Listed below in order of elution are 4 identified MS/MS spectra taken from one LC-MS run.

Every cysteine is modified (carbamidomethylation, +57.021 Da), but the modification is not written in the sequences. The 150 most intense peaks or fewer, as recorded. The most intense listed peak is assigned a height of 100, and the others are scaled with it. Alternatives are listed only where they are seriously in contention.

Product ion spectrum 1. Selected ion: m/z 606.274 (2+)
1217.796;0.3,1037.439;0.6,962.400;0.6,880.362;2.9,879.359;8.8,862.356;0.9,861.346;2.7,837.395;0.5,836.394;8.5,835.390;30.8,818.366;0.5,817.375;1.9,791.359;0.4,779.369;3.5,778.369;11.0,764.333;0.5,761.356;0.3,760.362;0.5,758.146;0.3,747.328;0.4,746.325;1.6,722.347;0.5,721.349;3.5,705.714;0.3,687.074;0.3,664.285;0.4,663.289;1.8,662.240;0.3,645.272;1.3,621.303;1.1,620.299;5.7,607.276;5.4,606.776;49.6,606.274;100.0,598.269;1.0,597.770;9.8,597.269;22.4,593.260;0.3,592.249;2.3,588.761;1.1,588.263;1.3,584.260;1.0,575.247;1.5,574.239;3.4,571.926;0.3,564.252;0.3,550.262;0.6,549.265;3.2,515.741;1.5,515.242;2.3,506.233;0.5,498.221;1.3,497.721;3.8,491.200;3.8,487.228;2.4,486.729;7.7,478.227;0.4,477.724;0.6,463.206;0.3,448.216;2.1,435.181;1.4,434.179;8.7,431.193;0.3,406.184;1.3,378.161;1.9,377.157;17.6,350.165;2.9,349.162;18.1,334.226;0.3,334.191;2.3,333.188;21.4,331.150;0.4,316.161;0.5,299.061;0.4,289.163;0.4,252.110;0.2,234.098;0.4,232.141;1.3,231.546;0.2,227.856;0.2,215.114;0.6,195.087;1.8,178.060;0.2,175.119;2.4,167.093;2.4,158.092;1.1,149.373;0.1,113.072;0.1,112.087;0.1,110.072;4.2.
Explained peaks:
y1 +R 175.119
y2 +G 232.141
y3 +T 333.188
y4 +D 448.216
y5 +T 549.265
y6 +A 620.299
y7 +T 721.349
y8 +G 778.369
y9 +G 835.390
y10++ +H 486.729
y11++ +G 515.242
b4 377.157
b5 +G 434.179
b6 +G 491.200
b7 +T 592.249
b8 +A 663.289
b9 +T 764.333
b10 +D 879.359
b12 +TG 1037.439
y1-NH3 158.092
y2-NH3 215.114
y3-NH3 316.161
y4-NH3 431.193
y8-H2O 760.362
y9-H2O 817.375
y9-NH3 818.366
y10-H2O++ 477.724
y11-H2O++ 506.233
b7-H2O 574.239
b8-H2O 645.272
b9-H2O 746.325
b10-H2O 861.346
b11-H2O 962.400
a4 349.162
a5 406.184
a6 463.206
a7 564.252
prec-H2O++ 597.269
prec++ 606.274
GH-CO internal 167.093
GH internal 195.087
GHG internal 252.110
Imm-H 110.072
Imm-R-NH3 112.087
y3 isotope 334.191
a4 isotope 350.165
b4 isotope 378.161
b5 isotope 435.181
y10-H2O++ isotope 478.227
y10++ isotope 487.228
y11++ isotope 515.741
b7-H2O isotope 575.247
prec-H2O++ isotope 597.770
prec-H2O++ 2nd isotope 598.269
prec++ isotope 606.776
prec++ 2nd isotope 607.276
y6 isotope 621.303
y7 isotope 722.347
b9-H2O isotope 747.328
y8 isotope 779.369
y9 isotope 836.394
y9 2nd isotope 837.395
b10-H2O isotope 862.356
b10 isotope 880.362
Peptide matches:
- [Gln->pyro-Glu]-QAGHGGTATDTGR - 99%

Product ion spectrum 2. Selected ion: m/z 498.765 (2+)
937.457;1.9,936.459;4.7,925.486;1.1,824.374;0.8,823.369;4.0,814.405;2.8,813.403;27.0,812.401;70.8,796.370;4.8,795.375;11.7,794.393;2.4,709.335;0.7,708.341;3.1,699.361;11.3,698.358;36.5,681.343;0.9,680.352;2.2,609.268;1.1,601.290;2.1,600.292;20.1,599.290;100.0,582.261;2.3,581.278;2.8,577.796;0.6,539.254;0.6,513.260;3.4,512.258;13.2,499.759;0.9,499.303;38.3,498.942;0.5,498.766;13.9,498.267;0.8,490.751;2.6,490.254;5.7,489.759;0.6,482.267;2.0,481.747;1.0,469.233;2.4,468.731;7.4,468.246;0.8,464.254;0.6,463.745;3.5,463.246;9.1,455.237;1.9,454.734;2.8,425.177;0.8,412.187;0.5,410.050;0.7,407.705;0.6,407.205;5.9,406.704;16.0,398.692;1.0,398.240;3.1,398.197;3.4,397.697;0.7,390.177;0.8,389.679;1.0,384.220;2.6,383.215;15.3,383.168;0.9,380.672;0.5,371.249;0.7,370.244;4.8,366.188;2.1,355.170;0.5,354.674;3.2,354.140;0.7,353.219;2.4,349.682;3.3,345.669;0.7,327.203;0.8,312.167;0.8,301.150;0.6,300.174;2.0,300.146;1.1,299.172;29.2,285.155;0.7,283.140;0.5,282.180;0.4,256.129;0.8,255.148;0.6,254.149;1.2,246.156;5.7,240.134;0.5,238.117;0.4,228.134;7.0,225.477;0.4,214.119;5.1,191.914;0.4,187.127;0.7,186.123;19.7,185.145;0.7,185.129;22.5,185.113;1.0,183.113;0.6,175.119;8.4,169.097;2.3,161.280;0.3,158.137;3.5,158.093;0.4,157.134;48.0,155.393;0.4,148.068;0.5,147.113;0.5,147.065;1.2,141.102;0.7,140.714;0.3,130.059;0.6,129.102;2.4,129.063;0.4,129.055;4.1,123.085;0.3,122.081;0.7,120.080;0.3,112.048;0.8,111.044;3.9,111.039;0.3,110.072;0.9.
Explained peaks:
y1 +R 175.119
y2 +A 246.156
y3 +H 383.215
y4 +E 512.258
y5 +S 599.290
y5++ 300.146
y6 +V 698.358
y6++ 349.682
y7 +N 812.401
y7++ 406.704
y8 +L 925.486
y8++ 463.246
b2 +AL 185.129
b3 +N 299.172
b4 +V 398.240
y1-NH3 158.093
y3-NH3 366.188
y5-H2O 581.278
y5-NH3 582.261
y6-H2O 680.352
y7-H2O 794.393
y7-NH3 795.375
y7-H2O++ 397.697
y8-NH3++ 454.734
b5-NH3 468.246
a2 157.134
a4 370.244
prec-H2O++ 489.759
prec-NH3++ 490.254
prec++ 498.766
NV-CO internal 186.123
NV internal 214.119
LN internal 228.134
NVS-H2O internal 283.140
NVS internal 301.150
LNV internal 327.203
SEH internal 354.140
SEHA internal 425.177
Imm-H 110.072
a2 isotope 158.137
NV-CO internal isotope 187.127
b3 isotope 300.174
a4 isotope 371.249
y3 isotope 384.220
y7++ isotope 407.205
y7++ 2nd isotope 407.705
y8-NH3++ isotope 455.237
y8++ isotope 463.745
prec-NH3++ isotope 490.751
y4 isotope 513.260
y5 isotope 600.292
y5 2nd isotope 601.290
y6 isotope 699.361
y7 isotope 813.403
y7 2nd isotope 814.405
Peptide matches:
- ALNVSEHAR - 99%

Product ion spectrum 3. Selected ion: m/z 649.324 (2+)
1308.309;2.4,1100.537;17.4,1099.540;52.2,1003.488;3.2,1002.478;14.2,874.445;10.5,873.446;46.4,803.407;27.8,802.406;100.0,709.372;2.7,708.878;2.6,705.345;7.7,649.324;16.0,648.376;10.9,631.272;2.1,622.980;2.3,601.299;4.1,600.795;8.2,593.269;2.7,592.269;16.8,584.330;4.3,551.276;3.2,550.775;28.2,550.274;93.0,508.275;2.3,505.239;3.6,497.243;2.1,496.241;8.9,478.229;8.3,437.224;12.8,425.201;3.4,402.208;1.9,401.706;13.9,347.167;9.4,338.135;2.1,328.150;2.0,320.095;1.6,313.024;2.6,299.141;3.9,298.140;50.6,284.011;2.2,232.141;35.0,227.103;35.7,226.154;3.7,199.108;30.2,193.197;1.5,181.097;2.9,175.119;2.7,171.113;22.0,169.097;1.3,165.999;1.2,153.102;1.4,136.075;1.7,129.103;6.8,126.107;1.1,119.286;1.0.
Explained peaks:
y1 +R 175.119
y2 +G 232.141
y3 +D 347.167
y5 +SA 505.239
y6 +S 592.269
y7 +I 705.345
y8 +P 802.406
y8++ 401.706
y9 +A 873.446
y9++ 437.224
y10 +E 1002.478
y11 +P 1099.540
y11++ 550.274
y12++ +T 600.795
b2 +PT 199.108
b4 +PE 425.201
b5 +A 496.241
b2-H2O 181.097
b5-H2O 478.229
a2 171.113
prec++ 649.324
AP internal 169.097
PE internal 227.103
PEA internal 298.140
TPE internal 328.150
PEAPI internal 508.275
PEA internal isotope 299.141
y8++ isotope 402.208
b5 isotope 497.243
y11++ isotope 550.775
y11++ 2nd isotope 551.276
y6 isotope 593.269
y12++ isotope 601.299
y8 isotope 803.407
y9 isotope 874.445
y10 isotope 1003.488
y11 isotope 1100.537
Peptide matches:
- PTPEAPISSADGR - 99%

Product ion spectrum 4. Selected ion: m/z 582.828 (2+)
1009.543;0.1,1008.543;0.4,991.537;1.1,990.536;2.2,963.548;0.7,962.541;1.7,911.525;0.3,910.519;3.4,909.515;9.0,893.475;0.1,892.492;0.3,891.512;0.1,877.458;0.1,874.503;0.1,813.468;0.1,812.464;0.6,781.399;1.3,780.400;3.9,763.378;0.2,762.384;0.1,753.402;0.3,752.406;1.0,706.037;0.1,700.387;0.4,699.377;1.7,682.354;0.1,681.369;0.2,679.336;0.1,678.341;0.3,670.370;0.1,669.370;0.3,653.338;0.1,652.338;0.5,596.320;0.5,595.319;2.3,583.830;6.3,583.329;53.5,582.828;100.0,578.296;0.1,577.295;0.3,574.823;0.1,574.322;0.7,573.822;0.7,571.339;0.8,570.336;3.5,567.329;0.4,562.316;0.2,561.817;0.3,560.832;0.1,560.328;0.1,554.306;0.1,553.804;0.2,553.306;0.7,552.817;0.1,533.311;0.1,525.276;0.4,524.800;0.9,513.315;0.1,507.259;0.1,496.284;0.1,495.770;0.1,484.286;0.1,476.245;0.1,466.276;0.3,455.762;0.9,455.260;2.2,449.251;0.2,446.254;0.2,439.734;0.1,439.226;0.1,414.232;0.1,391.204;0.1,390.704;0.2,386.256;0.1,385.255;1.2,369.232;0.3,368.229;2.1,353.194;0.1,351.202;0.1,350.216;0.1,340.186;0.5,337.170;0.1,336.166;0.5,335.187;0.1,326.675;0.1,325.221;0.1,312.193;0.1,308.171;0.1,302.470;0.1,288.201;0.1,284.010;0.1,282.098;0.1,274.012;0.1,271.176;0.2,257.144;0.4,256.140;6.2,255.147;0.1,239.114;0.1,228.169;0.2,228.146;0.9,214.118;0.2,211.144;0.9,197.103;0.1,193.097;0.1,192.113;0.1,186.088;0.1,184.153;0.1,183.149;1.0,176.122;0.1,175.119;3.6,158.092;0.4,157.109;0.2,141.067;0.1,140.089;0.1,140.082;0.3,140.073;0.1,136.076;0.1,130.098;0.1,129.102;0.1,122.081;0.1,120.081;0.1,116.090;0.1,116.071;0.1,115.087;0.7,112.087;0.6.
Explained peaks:
y1 +R 175.119
y2 +L 288.201
y3 +P 385.255
y4 +Q 513.315
y5 +G 570.336
y6 +E 699.377
y7 +L 812.464
y8 +P 909.515
y8++ 455.260
y9++ +R 533.311
b2 +[Acetyl]-GR 256.140
b3 +P 353.194
b4 +L 466.276
b5 +E 595.319
b6 +G 652.338
b6++ 326.675
b7 +Q 780.400
b7++ 390.704
b8 +P 877.458
b8++ 439.226
b9 +L 990.536
b9++ 495.770
y1-H2O 157.109
y1-NH3 158.092
y2-NH3 271.176
y3-NH3 368.229
y4-NH3 496.284
y5-NH3 553.306
y6-H2O 681.369
y6-NH3 682.354
y8-H2O 891.512
y8-NH3 892.492
y8-H2O++ 446.254
y9-NH3++ 524.800
b2-NH3 239.114
b3-NH3 336.166
b4-NH3 449.251
b7-H2O 762.384
b7-NH3 763.378
a2 228.146
a5 567.329
a7 752.406
a9 962.541
prec-H2O++ 573.822
prec++ 582.828
PL-CO internal 183.149
GQ internal 186.088
PL internal 211.144
PLE internal 340.186
Imm-R-NH3 112.087
y1 isotope 176.122
PL-CO internal isotope 184.153
b2 isotope 257.144
b3-NH3 isotope 337.170
y3-NH3 isotope 369.232
y3 isotope 386.256
b7++ isotope 391.204
y8++ isotope 455.762
y5-NH3 isotope 554.306
y5 isotope 571.339
prec-H2O++ isotope 574.322
prec-H2O++ 2nd isotope 574.823
prec++ isotope 583.329
prec++ 2nd isotope 583.830
b5 isotope 596.320
b6 isotope 653.338
y6 isotope 700.387
b7 isotope 781.399
y7 isotope 813.468
y8 isotope 910.519
y8 2nd isotope 911.525
a9 isotope 963.548
b9 isotope 991.537
Peptide matches:
- [Acetyl]-GRPLEGQPLR - 99%

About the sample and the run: Material from Homo sapiens was analysed. Protease used: trypsin. MS/MS fragmentation: HCD.